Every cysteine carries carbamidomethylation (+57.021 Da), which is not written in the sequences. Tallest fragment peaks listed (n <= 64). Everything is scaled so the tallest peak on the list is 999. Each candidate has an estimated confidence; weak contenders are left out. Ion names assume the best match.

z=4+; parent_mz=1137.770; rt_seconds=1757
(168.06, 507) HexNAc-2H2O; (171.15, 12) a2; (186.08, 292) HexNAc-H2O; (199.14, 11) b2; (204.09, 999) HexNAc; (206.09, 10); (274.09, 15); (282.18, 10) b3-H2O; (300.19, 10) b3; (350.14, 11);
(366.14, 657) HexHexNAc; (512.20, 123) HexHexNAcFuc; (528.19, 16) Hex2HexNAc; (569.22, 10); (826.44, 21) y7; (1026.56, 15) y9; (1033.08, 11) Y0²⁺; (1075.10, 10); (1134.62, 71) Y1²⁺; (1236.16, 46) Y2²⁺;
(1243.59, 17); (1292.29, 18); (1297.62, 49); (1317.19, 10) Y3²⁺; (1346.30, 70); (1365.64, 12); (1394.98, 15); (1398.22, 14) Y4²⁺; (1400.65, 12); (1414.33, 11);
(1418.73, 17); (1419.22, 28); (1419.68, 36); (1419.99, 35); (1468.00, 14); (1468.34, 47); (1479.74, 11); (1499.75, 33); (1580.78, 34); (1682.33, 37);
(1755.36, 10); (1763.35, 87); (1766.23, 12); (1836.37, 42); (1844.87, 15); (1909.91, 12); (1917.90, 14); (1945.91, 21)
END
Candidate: VVTVAALGTNISIHKDEIGK with an N-glycan of about 2483 Da, composition not settled (highly likely)
Observed mass: 4547.051 Da

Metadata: The sample was digested using trypsin. Fragmentation mode: HCD.